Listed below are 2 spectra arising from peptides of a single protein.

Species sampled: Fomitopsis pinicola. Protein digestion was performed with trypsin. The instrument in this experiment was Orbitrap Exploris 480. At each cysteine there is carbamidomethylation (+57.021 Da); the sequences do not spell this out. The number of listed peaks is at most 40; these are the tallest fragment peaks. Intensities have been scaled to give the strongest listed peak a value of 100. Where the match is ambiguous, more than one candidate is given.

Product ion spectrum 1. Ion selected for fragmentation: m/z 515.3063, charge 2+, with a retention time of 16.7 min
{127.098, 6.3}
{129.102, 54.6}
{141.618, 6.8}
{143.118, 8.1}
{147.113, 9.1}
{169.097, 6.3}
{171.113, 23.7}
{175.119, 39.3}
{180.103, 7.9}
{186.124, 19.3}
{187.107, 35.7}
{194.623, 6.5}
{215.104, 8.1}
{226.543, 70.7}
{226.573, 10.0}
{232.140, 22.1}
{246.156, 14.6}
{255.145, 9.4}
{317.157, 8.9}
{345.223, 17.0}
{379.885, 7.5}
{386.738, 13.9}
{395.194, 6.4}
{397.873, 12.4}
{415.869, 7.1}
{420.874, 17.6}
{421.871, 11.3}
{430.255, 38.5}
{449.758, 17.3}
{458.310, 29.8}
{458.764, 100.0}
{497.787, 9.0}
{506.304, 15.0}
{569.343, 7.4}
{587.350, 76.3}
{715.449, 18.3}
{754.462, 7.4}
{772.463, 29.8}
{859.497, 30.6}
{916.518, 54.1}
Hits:
1. IGSGKELVAR	secure, 99%
Fragment annotation: 143.118: a2; 171.113: b2; 175.119: y1; 186.124: internal GK; 246.156: y2; 345.223: y3; 386.738: y7++; 430.255: y8++; 449.758: y9-H2O++; 458.310: y4; 458.764: y9++; 506.304: precursor-H2O++; 569.343: y5-H2O; 587.350: y5; 715.449: y6; 754.462: y7-H2O; 772.463: y7; 859.497: y8; 916.518: y9

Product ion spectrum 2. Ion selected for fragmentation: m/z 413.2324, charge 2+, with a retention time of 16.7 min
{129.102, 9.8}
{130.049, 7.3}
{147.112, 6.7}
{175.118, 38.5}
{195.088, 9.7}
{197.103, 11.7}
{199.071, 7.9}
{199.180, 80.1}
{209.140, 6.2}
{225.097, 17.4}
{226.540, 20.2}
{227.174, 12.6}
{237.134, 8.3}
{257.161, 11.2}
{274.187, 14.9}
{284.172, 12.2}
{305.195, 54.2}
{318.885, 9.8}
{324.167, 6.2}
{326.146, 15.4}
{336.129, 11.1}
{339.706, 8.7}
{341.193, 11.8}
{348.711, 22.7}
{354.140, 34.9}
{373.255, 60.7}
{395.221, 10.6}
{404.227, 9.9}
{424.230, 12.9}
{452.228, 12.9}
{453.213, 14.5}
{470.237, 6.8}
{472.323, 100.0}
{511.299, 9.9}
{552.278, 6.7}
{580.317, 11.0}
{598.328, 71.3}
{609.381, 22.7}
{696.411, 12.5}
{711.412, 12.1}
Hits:
1. [Acetyl]-SSHVVVR	secure, 99%
Fragment annotation: 130.049: b1; 175.118: y1; 197.103: internal SH-CO; 199.071: b2-H2O; 209.140: internal HV-CO; 225.097: internal SH; 237.134: internal HV; 257.161: y2-NH3; 274.187: y2; 305.195: y5++; 324.167: internal SHV; 326.146: a3; 336.129: b3-H2O; 339.706: y6-H2O++; 348.711: y6++; 354.140: b3; 373.255: y3; 404.227: precursor-H2O++; 472.323: y4; 552.278: b5; 609.381: y5; 696.411: y6
Probable second peptide in the scan: LISGIGHK, 2+, precursor 412.75. Ions: 147.112: y1; 227.174: b2; 284.172: y2; 341.193: y3; 511.299: y5; 598.328: y6; 711.412: y7

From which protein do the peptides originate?
Peptidase A1 domain-containing protein (FOMPIDRAFT_60461, S8FDJ0, Fomitopsis schrenkii).

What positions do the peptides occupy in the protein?
SSHVVVR (2-8), IGSGKELVAR (18-27).

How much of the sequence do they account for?
Of the 435 residues in the protein, the peptides cover 17, or 4%.